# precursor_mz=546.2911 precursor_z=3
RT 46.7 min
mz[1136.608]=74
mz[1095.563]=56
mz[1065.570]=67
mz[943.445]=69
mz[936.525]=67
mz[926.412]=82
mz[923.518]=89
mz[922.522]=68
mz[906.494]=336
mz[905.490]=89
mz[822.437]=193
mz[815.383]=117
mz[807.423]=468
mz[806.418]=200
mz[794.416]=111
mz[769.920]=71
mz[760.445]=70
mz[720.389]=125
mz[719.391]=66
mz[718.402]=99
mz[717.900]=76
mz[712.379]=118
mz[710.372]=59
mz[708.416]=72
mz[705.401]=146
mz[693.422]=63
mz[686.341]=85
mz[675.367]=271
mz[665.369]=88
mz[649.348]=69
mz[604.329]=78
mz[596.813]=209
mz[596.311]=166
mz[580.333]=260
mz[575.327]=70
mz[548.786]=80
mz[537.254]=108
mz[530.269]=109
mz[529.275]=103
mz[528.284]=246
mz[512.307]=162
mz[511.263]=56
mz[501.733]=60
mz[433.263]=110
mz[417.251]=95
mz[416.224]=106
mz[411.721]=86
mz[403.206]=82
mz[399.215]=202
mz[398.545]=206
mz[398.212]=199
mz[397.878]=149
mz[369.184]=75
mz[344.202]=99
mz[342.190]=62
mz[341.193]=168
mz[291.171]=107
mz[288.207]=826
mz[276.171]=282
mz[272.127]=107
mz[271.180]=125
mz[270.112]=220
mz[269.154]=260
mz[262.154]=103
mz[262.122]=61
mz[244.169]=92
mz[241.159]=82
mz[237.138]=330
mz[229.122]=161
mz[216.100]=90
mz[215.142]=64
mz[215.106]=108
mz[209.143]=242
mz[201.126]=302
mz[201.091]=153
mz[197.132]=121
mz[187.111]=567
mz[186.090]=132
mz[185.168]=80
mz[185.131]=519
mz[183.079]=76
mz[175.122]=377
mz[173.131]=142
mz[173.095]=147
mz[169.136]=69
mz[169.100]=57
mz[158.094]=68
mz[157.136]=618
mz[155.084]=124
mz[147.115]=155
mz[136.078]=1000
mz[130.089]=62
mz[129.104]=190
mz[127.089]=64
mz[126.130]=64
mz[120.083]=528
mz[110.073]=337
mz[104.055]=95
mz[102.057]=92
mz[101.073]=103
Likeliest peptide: HVPVFIQEDMVGHK isolated at M+1 - 90%
Chemical formula: C74H114N20O20S
Backbone bonds with an ion: 7 of 13
Observed mass: 1635.851 Da (M+1 peak)
Ions assigned:
| m/z | ion |
|---|---|
| 101.07 | immonium Q |
| 102.06 | immonium E |
| 104.06 | immonium M |
| 110.07 | immonium H |
| 120.08 | immonium F |
| 129.10 | y1-H2O |
| 130.09 | y1-NH3 |
| 147.12 | y1 |
| 209.14 | a2 |
| 237.14 | b2 |
| 433.26 | b4 |
| 580.33 | b5 |
| 686.34 | y6 |
| 693.42 | b6 |
| 815.38 | y7 |
| 926.41 | y8-NH3 |
| 943.45 | y8 |

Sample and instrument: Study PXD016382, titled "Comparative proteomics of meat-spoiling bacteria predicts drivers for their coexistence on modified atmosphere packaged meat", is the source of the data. Recorded for this sample: material: bacterial cells; medium: meat simulation medium; time: exponential growth phase. The protein sample was treated with trypsin for digestion. Peptides were fragmented with HCD and the spectra were recorded on Q Exactive HF-X.